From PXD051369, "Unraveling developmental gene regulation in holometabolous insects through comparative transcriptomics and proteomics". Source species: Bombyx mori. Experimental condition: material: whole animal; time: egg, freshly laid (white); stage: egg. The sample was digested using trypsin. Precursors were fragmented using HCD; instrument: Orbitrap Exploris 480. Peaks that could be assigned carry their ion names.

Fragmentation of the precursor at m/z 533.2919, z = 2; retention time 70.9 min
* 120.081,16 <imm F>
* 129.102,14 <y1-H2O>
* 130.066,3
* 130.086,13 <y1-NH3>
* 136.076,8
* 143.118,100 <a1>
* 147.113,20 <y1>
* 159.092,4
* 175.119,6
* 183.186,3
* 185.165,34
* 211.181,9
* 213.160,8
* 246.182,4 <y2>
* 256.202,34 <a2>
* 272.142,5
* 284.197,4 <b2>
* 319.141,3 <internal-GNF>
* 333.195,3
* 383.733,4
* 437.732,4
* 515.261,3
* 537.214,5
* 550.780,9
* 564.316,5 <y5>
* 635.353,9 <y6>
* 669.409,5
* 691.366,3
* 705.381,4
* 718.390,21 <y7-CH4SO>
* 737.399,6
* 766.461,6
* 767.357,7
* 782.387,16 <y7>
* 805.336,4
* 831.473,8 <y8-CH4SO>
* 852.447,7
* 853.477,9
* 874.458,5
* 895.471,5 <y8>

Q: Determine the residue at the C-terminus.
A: Lysine, K.

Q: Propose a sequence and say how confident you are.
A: [Carbamidomethyl]-LIM[Oxidation]AGNFVK (85%)